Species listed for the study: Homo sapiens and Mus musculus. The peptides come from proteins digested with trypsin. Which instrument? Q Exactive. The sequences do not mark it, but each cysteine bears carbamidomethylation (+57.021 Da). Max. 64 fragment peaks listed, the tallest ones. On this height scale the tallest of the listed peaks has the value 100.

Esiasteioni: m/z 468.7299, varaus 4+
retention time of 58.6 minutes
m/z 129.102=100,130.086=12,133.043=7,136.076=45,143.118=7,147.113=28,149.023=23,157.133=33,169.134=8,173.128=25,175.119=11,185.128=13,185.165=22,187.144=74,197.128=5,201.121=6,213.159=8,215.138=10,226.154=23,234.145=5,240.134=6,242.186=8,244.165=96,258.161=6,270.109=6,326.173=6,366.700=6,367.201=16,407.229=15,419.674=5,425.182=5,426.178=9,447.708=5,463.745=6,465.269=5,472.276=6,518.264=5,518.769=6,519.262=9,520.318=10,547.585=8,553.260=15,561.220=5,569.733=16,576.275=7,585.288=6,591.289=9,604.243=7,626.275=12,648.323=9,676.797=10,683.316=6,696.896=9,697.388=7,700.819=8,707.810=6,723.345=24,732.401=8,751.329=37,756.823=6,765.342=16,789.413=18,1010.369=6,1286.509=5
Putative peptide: TLKEACDQHGPDLYPK
Probability: 50%
Competing matches: TLKEACDQHGPDIYPK (50%)
Observed mass: 1870.890 Da
Peak identities (best match): 129.102 (y1-H2O) | 130.086 (y1-NH3) | 133.043 (immonium C(cam)) | 136.076 (immonium Y) | 147.113 (y1) | 187.144 (a2) | 197.128 (b2-H2O) | 215.138 (b2) | 226.154 (y2-H2O) | 242.186 (LK internal) | 244.165 (y2) | 270.109 (GPD internal) | 326.173 (PDL internal) | 366.700 (y6^2) | 407.229 (y3) | 463.745 (y8^2) | 472.276 (b4) | 518.769 (y9-H2O^2) | 519.262 (y9-NH3^2) | 520.318 (y4) | 553.260 (y14^3) | 576.275 (y10-H2O^2) | 585.288 (y10^2) | 676.797 (b12^2) | 700.819 (y12^2) | 732.401 (y6) | 756.823 (y13-NH3^2) | 765.342 (y13^2) | 789.413 (y7)